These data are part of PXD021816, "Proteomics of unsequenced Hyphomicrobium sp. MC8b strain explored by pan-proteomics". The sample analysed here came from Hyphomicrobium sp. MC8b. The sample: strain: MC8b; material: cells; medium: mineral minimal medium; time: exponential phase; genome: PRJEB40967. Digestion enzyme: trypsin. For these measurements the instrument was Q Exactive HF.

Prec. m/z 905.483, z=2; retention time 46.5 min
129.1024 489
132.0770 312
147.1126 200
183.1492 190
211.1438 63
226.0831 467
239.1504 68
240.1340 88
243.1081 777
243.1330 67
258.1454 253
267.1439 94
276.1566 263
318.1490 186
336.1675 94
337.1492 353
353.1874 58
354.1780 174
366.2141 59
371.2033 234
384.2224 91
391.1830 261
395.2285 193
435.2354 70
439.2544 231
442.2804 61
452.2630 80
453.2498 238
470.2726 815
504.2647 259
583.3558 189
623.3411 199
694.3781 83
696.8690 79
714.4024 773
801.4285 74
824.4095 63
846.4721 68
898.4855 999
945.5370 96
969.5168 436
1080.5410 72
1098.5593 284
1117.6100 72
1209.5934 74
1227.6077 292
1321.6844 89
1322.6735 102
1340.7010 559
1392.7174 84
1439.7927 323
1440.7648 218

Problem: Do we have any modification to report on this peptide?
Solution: None.

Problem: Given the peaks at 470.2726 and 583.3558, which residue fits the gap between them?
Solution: Gap 113.0832: leucine or isoleucine (L/I), residue mass 113.0841.

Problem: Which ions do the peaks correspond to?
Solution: 129.1024: y1-H2O; 147.1126: y1; 183.1492: internal-PL-CO; 211.1438: internal-PL; 226.0831: b2-NH3; 243.1081: b2; 243.1330: internal-LE; 258.1454: y2-H2O; 276.1566: y2; 353.1874: b3-H2O; 354.1780: b3-NH3; 371.2033: b3; 391.1830: y3; 395.2285: internal-PSPL; 439.2544: internal-PLLD; 452.2630: b4-H2O; 453.2498: b4-NH3; 470.2726: b4; 504.2647: y4; 583.3558: b5; 623.3411: internal-PSPLLD; 694.3781: b6-H2O; 714.4024: y6; 801.4285: y7; 824.4095: b7-NH3; 898.4855: y8; 969.5168: y9; 1080.5410: y10-H2O; 1098.5593: y10; 1209.5934: y11-H2O; 1227.6077: y11; 1322.6735: y12-H2O; 1340.7010: y12

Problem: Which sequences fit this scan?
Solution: NQKVLEEAPSPLLDEK
Reliability: 0.99

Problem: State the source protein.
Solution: propionyl-CoA carboxylase (SAMN04488557_1054, A0A1I7N249, Hyphomicrobium facile), residues 253 to 268 (not unique: other genes encoding it, 1).

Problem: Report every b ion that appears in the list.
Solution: b2, b3, b4 and b5.